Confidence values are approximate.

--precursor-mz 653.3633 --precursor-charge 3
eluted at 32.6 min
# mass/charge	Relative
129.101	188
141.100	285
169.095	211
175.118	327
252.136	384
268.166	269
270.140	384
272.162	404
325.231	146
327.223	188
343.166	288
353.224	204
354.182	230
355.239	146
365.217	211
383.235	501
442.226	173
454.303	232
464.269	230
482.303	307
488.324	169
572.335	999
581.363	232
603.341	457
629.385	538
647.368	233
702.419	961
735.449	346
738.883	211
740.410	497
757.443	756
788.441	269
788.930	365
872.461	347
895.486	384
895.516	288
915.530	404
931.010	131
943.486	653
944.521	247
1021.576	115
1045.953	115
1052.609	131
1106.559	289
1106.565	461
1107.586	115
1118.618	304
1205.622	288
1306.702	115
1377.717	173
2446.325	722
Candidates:
- PATLVVATVYADQGPTAKR (99%)
Modified residues: none | Elemental formula: C87H144N24O27 | Calculated monoisotopic mass: 1957.0633 Da | Mass error: +2.4 ppm | Matched intensity: 49% | Source protein: Large ribosomal subunit protein uL22 (rplV, P9WHC1) | Position in protein: 76-94 | Organism: Mycobacterium tuberculosis | Observed mass: 1957.068 Da | Cleavage: one end was not made by the enzyme
Peak assignments:
a2: 141.100
b2: 169.095
y1: 175.118
b3-H2O: 252.136
b3: 270.140
b4-H2O: 365.217
b4: 383.235
a5: 454.303
b5: 482.303
b6: 581.363
y6: 629.385
precursor-H2O 3+: 647.368
b8-H2O: 735.449
y14 2+: 738.883
y7-NH3: 740.410
y7: 757.443
y15 2+: 788.441
y8: 872.461
y17 2+: 895.486
y18 2+: 931.010
y9: 943.486
y10: 1106.559
y11: 1205.622
y13: 1377.717

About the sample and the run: Peptides were generated by digestion with trypsin. Recorded on TripleTOF 5600.